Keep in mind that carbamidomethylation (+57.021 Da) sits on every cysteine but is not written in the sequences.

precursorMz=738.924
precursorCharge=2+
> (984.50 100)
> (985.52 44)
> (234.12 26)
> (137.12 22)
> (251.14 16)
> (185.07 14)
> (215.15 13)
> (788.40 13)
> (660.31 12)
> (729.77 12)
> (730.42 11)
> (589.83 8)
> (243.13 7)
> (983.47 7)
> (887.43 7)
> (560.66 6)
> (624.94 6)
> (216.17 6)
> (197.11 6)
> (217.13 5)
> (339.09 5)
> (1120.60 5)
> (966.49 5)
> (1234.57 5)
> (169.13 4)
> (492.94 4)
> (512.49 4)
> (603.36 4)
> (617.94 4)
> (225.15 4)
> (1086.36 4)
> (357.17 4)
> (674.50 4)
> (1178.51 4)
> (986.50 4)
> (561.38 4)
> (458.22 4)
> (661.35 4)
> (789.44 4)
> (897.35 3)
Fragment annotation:
984.50 y9+
985.52 y9+ 13C
185.07 y1+
215.15 a2+
788.40 y7+
660.31 y6+
729.77 precursor-H2O++
243.13 b2+
887.43 y8+
339.09 b3-H2O+
1120.60 y10+
966.49 y9-H2O+
1234.57 y11+
492.94 y9++
603.36 y5+
617.94 y11++
225.15 b2-H2O+
357.17 b3+
674.50 y12++
ID: ELNK[Label:13C(6)15N(2)]PVQGPLAHR[Label:13C(6)15N(4)] (99%)
Theoretical neutral mass: 1475.8328 Da
Bond coverage: 9 of 12
Taxon: Homo sapiens
Precursor neutral mass: 1475.833 Da

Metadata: The sample comes from Homo sapiens. MS/MS acquired on Orbitrap Fusion. Expect fragment mass errors of up to 0.5 m/z.